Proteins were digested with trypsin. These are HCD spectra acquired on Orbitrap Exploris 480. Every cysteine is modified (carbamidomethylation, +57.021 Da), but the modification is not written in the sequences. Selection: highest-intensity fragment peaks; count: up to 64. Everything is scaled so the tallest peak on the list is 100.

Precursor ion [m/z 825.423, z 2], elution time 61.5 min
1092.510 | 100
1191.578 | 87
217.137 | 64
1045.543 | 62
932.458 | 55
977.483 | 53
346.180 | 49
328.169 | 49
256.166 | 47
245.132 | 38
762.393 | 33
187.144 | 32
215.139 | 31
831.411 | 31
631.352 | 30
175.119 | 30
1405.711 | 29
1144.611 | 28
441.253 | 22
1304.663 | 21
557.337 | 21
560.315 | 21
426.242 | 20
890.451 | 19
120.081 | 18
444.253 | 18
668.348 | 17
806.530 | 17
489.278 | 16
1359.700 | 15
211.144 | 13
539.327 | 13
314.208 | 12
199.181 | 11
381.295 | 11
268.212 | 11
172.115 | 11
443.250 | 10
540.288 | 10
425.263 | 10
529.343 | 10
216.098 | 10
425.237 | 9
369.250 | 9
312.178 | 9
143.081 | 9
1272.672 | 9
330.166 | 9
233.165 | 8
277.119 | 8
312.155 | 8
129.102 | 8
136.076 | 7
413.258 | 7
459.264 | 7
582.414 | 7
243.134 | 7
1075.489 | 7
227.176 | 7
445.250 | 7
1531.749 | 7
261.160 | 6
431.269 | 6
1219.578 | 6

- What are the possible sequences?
  MITIVDSQMAASNLR
Estimated confidence: 99%

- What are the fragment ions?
  y1 = 175.12; int IT-CO = 187.14; int IT = 215.14; int SQ = 216.10; a2 = 217.14; b2 = 245.13; int TIV = 314.21; b3-H2O = 328.17; b3 = 346.18; a4 = 431.27; b4-H2O = 441.25; b4 = 459.26; y4 = 489.28; y5 = 560.32; y6 = 631.35; y7 = 762.39; y8 = 890.45; y9 = 977.48; y10-NH3 = 1075.49; y10 = 1092.51; y11 = 1191.58; y12 = 1304.66; y13 = 1405.71
Probably mixed in: AAIIFEGENGDSQVLTYQDLHR (3+, m/z 826.08): b2 = 143.08; b3 = 256.17; y2 = 312.18; b4 = 369.25; y3 = 425.26; y4 = 540.29; y5 = 668.35; y6 = 831.41; y7 = 932.46; y8 = 1045.54; y9 = 1144.61; y10 = 1272.67; y11 = 1359.70; y13 = 1531.75